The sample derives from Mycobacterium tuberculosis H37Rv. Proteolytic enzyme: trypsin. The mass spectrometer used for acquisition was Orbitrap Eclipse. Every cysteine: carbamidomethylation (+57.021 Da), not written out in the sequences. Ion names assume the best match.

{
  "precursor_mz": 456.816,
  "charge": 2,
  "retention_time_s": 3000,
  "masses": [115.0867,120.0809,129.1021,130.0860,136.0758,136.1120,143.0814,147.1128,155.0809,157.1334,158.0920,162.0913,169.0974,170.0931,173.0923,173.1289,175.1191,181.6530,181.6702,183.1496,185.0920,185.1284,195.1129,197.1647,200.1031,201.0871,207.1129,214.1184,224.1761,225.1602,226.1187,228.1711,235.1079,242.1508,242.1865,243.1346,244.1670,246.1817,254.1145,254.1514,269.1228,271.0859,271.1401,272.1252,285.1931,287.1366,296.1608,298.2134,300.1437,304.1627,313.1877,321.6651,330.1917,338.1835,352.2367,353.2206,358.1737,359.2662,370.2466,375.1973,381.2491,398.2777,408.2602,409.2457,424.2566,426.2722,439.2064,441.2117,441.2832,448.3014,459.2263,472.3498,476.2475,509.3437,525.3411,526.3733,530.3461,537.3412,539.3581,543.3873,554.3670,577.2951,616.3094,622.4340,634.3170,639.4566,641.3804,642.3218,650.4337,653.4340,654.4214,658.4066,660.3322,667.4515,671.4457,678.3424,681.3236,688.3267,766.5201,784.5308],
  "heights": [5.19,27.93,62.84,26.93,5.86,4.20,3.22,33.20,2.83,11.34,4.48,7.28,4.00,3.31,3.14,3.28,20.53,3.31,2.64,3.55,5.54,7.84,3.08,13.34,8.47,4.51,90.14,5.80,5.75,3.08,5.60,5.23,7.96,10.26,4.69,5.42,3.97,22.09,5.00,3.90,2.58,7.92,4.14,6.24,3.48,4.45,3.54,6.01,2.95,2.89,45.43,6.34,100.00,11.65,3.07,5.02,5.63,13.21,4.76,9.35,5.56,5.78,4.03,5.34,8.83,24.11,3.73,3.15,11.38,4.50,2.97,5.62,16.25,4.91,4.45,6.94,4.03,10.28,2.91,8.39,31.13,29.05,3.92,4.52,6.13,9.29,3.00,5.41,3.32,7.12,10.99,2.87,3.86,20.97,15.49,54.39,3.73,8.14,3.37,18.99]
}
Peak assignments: 129.1021 -> y1-H2O, 130.0860 -> y1-NH3, 147.1128 -> y1, 224.1761 -> b2-H2O, 225.1602 -> b2-NH3, 228.1711 -> y2-H2O, 242.1865 -> b2, 246.1817 -> y2, 298.2134 -> int(AII), 313.1877 -> int(LQA), 352.2367 -> b3-H2O, 353.2206 -> b3-NH3, 359.2662 -> y3, 370.2466 -> b3, 424.2566 -> b4-NH3, 426.2722 -> int(LQAI), 441.2832 -> b4, 448.3014 -> precursor-NH3^2, 472.3498 -> y4, 526.3733 -> a5, 537.3412 -> b5-NH3, 543.3873 -> y5, 554.3670 -> b5, 639.4566 -> a6, 654.4214 -> y6-NH3, 667.4515 -> b6, 671.4457 -> y6, 766.5201 -> b7, 784.5308 -> y7
Suggested sequence: KLQAIIVK
Chance of being right: 0.99
Mods: none
Elemental formula: C43H81N11O10
Monoisotopic mass: 911.6168 Da
Bonds covered: 7 of 7
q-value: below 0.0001
Protein match: Probable acyl-CoA dehydrogenase FadE23 (fadE23, P95186)
Location: 10-17
Species: Mycobacterium tuberculosis
Observed mass: 911.617 Da